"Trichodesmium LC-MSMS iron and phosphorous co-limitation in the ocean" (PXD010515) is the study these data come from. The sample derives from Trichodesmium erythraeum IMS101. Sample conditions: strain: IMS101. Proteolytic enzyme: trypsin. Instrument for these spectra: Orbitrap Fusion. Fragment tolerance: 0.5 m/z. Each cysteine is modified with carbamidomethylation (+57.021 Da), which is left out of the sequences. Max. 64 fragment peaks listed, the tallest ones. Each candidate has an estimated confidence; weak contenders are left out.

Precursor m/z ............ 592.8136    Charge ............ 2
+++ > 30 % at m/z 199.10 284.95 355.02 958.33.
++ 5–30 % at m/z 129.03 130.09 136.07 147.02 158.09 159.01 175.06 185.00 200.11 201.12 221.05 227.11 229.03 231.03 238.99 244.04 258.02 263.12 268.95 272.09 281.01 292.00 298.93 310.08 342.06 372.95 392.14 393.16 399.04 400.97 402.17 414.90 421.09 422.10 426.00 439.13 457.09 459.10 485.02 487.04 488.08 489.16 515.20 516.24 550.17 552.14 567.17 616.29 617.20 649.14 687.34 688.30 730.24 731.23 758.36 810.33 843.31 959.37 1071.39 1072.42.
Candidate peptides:
* ILDLYQEYK (prob. 0.99)
Modified residues: none | Elemental formula: C56H85N11O17 | Monoisotopic mass: 1183.6125 Da | Precursor error: +0.1 ppm | Protein: Sigma-70 family RNA polymerase sigma factor (Tery_4961, Q10V49) | Location: 114-122 | Organism: Trichodesmium erythraeum | Observed mass: 1183.613 Da | Order taken from the database: none
Explained peaks: 147.02 = y1, 310.08 = y2, 439.13 = y3, 567.17 = y4, 730.24 = y5, 843.31 = y6, 958.33 = y7, 1071.39 = y8, 227.11 = b2, 342.06 = b3, 129.03 = y1-18, 130.09 = y1-17, 292.00 = y2-18, 421.09 = y3-18, 550.17 = y4-17, 199.10 = a2, 136.07 = Imm-Y, 731.23 = y5 iso1, 959.37 = y7 iso1, 1072.42 = y8 iso1